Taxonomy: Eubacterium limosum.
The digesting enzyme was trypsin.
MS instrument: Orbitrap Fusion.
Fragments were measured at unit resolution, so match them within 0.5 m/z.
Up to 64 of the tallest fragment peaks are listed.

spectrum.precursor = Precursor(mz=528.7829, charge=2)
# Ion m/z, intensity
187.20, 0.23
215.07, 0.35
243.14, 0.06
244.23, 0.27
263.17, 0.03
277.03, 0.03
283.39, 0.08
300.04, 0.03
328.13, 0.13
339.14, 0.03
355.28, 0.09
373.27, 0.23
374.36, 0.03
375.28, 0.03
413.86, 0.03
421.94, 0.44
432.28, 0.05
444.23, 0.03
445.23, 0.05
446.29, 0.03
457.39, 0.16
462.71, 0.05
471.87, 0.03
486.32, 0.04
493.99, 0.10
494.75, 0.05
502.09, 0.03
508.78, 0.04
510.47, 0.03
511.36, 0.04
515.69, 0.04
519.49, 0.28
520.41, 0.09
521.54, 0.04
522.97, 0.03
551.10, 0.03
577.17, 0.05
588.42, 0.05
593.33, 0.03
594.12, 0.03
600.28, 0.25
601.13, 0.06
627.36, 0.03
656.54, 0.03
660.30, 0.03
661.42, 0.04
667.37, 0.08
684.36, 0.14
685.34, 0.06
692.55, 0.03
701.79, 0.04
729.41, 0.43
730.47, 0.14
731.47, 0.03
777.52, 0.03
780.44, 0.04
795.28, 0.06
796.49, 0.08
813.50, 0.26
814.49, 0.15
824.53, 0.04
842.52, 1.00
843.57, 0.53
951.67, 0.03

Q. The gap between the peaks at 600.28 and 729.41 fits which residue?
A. Subtraction gives 129.13, which matches the residue mass of glutamate (E) (129.04).

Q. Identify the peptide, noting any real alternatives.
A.
  DVIENIEPK [confident, 99%]

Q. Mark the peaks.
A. 842.52 (y7) | 843.57 (y7 13C) | 421.94 (y7(2+)) | 729.41 (y6) | 215.07 (b2) | 244.23 (y2) | 813.50 (b7) | 600.28 (y5) | 373.27 (y3) | 187.20 (a2) | 457.39 (b4) | 814.49 (b7 13C) | 730.47 (y6 13C) | 684.36 (b6) | 328.13 (b3) | 355.28 (y3-18) | 667.37 (b6-17) | 796.49 (b7-17) | 601.13 (y5 13C) | 685.34 (b6 13C) | 486.32 (y4) | 824.53 (y7-18) | 374.36 (y3 13C)

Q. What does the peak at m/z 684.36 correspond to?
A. The signal at m/z 684.36 is annotated b6: the first 6 residues (DVIENI), charge 1+.

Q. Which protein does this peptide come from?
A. Nicotinate-nucleotide--dimethylbenzimidazole phosphoribosyltransferase (cobT, A0AAC9QSG4), residues 8 to 16.

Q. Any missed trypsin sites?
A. Count: 0.